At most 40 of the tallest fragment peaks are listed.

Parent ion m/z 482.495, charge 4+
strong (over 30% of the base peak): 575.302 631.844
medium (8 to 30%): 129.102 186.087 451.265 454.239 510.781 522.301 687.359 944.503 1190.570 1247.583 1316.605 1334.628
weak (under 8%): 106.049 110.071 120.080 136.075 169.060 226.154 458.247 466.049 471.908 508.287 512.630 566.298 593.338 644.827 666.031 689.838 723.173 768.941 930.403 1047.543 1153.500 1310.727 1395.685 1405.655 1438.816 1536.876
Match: RPGIYRSNMDGSAAYRL, probability 90%
Mods: none; Molecular formula: C82H131N27O25S; Measured neutral mass: 1925.951 Da
Identified fragments: 522.301 = y4; 1316.605 = b12-H2O; 1247.583 = b11; 1190.570 = b10; 944.503 = b8; 1334.628 = b12; 451.265 = y3; 593.338 = y5; 1405.655 = b13; 136.075 = immonium Y

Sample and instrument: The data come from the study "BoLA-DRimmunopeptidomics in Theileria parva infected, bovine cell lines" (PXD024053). The sample is from Bos taurus. Note that the peptides were measured with no protease digestion.